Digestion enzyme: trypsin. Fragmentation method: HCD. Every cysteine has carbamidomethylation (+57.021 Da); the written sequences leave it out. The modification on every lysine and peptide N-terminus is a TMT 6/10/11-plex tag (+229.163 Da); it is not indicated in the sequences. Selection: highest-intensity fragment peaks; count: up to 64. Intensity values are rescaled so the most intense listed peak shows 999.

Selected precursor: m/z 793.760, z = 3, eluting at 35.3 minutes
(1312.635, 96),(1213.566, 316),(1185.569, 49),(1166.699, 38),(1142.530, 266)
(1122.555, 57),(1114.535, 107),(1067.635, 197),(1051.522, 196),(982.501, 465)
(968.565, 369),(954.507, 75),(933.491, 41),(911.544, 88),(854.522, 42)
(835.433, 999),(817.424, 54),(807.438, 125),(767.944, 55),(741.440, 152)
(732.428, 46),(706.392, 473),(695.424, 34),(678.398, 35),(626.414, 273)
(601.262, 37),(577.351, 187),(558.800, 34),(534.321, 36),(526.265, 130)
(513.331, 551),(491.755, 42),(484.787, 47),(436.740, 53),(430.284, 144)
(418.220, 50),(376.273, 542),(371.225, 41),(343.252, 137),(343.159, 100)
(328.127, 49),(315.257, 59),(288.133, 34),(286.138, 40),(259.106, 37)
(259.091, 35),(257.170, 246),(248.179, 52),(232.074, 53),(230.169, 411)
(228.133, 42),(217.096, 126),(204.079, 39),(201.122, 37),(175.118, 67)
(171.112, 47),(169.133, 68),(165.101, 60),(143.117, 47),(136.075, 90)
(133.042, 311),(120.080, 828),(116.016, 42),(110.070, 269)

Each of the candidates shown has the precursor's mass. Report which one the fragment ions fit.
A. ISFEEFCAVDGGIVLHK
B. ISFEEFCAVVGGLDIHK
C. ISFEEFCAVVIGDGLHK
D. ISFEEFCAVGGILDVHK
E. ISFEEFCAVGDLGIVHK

B, sequence ISFEEFCAVVGGLDIHK.

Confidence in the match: 0.99
Assigned peaks:
- 110.070: H immonium
- 120.080: F immonium
- 133.042: C(cam) immonium
- 143.117: int AV-CO
- 171.112: int AV
- 204.079: int CA-CO
- 228.133: int GGL
- 230.169: cleaved tag
- 232.074: int CA
- 257.170: y(2)^2+
- 259.091: int EE
- 286.138: int GLD
- 315.257: a(1)
- 343.159: int GGLD
- 343.252: b(1)
- 371.225: y(4)^2+
- 376.273: y(1)
- 430.284: b(2)
- 484.787: y(7)^2+
- 513.331: y(2)
- 534.321: y(8)^2+
- 577.351: b(3)
- 626.414: y(3)
- 678.398: a(4)
- 706.392: b(4)
- 741.440: y(4)
- 807.438: a(5)
- 817.424: b(5)-H2O
- 835.433: b(5)
- 854.522: y(5)
- 911.544: y(6)
- 954.507: a(6)
- 968.565: y(7)
- 982.501: b(6)
- 1067.635: y(8)
- 1114.535: a(7)
- 1142.530: b(7)
- 1166.699: y(9)
- 1185.569: a(8)
- 1213.566: b(8)
- 1312.635: b(9)